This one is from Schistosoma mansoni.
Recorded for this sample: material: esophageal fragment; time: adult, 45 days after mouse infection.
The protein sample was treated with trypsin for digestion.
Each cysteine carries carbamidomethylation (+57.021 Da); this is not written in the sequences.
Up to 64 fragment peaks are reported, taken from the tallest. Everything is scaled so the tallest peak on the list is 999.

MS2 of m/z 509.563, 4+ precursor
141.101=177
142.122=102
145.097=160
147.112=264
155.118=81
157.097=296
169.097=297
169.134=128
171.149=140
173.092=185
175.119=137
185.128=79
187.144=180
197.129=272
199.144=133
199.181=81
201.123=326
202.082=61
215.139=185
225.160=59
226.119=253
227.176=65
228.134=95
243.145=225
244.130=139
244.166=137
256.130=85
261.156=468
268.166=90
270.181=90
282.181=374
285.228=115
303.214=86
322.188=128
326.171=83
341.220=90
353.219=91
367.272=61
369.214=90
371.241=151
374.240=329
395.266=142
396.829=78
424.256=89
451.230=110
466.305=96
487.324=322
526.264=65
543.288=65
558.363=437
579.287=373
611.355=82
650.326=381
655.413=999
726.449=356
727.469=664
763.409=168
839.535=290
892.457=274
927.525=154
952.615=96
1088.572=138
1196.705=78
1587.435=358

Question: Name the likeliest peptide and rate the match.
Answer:
#1 GVLTAVSNVNKIIAPALINK | 99%

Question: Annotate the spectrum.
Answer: y6 655.413, y2 261.156, y5 558.363, int. IAP 282.181, y7 726.449, y3 374.240, y4 487.324, b2 157.097, y8 839.535, y1 147.112, y2-H2O 243.145, int. IIAP 395.266, y2-NH3 244.130, y4++ 244.166, y9 952.615, b4-H2O 353.219, b3 270.181, int. LIN 341.220, b5-H2O 424.256, b12 1196.705

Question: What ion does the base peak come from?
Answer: It is y6 at m/z 655.413: the last 6 residues (PALINK), charge 1+.

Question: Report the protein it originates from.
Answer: Enolase (ENO, Q27877), residues 61 to 80; the same sequence is also encoded elsewhere (other genes: 1).